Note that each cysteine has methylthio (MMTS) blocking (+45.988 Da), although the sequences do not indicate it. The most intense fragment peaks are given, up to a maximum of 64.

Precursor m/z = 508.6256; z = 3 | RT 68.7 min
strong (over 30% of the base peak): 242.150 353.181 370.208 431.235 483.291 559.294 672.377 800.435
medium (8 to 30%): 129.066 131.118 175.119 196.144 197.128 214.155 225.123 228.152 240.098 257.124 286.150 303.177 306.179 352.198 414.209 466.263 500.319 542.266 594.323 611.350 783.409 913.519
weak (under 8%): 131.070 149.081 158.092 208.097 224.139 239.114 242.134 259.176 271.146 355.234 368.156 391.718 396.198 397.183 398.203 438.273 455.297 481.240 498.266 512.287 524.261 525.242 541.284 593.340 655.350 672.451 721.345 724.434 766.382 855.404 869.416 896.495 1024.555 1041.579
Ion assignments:
175.12 y1
303.18 y2
431.24 y3
559.29 y4
672.38 y5
800.44 y6
913.52 y7
1041.58 y8
242.15 b2
370.21 b3
483.29 b4
611.35 b5
724.43 b6
158.09 y1-NH3
286.15 y2-NH3
414.21 y3-NH3
541.28 y4-H2O
542.27 y4-NH3
655.35 y5-NH3
783.41 y6-NH3
896.50 y7-NH3
1024.56 y8-NH3
224.14 b2-H2O
225.12 b2-NH3
352.20 b3-H2O
353.18 b3-NH3
466.26 b4-NH3
593.34 b5-H2O
594.32 b5-NH3
214.16 a2
455.30 a4
257.12 internal QQ
355.23 internal IQL
498.27 internal QQIQ
Possible peptides:
#1 LQQIQLQLQQQR (prob. 99%)
PTMs: none | Molecular formula: C65H114N22O20 | Mass error: -2.0 ppm | Explained intensity: 77% | Bond coverage: 10 of 11 | Measured neutral mass: 1522.855 Da | Residues whose order the peaks leave open: L1-Q2

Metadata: Species sampled: Marchantia polymorpha. Cleavage enzyme: trypsin. Run on Orbitrap Exploris 480, fragmented with HCD.